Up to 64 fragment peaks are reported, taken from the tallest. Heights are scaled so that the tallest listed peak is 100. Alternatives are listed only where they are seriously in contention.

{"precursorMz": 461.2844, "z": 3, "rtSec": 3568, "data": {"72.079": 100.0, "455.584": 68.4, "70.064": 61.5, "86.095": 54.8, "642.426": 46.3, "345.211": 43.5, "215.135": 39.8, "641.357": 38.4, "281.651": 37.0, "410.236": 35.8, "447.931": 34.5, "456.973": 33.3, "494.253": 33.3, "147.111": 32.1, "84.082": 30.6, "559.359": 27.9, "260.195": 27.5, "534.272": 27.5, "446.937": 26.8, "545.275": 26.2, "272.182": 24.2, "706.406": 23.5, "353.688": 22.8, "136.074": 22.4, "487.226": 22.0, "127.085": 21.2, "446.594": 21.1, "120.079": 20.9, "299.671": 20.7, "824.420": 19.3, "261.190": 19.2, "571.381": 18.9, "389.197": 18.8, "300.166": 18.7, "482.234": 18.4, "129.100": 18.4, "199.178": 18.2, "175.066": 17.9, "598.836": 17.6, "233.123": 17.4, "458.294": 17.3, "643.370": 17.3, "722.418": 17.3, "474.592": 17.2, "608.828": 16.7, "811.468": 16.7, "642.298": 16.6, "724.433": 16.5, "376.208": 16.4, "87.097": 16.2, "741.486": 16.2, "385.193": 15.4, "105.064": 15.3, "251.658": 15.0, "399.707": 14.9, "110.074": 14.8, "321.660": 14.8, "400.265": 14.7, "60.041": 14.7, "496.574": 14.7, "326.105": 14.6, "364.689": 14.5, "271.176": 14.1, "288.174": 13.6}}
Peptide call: K(fo)ILEEVALIPTK, toss-up; else (fo)-KILEEVALIPTK, long shot
Localization is not certain.
Neutral mass: 1380.831 Da
Fragment assignments for the leading candidate: 147.111 (y1), 345.211 (y3), 458.294 (y4), 571.381 (y5), 642.426 (y6), 741.486 (y7), 641.357 (b5), 811.468 (b7), 722.418 (b6-H2O), 129.100 (a1), 70.064 (imm. P), 72.079 (imm. V), 84.082 (imm. K-NH3), 86.095 (imm. L/I)

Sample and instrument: This sample is of Morus alba origin. Protease: trypsin. How were the spectra acquired? On 6550 iFunnel Q-TOF LC/MS, using CID.